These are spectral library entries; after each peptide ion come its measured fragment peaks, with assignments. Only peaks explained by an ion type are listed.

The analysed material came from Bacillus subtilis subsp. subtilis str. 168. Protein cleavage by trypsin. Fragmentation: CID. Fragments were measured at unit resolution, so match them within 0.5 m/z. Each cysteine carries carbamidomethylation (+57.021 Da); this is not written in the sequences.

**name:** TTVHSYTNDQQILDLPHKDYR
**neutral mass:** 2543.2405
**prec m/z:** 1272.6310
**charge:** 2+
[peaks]
(411.25,0.039)[a4] (581.35,0.050)[y4] (718.43,0.048)[y5] (815.45,0.549)[y6] (816.37,0.218)[y6 iso1]
(910.67,0.069)[y7-18] (928.56,1.000)[y7] (929.53,0.508)[y7 iso1] (1002.46,0.078)[b9-17] (1019.44,0.254)[b9]
(1020.61,0.099)[b9 iso1] (1043.56,0.146)[y8] (1044.60,0.093)[y8 iso1] (1147.64,0.070)[b10] (1148.72,0.042)[b10 iso1]
(1156.72,0.144)[y9] (1157.74,0.064)[y9 iso1] (1388.76,0.109)[b12] (1389.83,0.062)[b12 iso1] (1501.90,0.057)[b13]
(1507.99,0.052)[y12-18] (1508.88,0.159)[y12-17] (1509.96,0.049)[y12-17 iso1] (1525.94,0.283)[y12] (1526.94,0.257)[y12 iso1]
(1616.82,0.674)[b14] (1617.88,0.555)[b14 iso1] (1701.95,0.044)[a15] (1712.04,0.051)[b15-18] (1729.92,0.341)[b15]
(1730.95,0.215)[b15 iso1] (1754.94,0.046)[y14]
Est. probability: 99%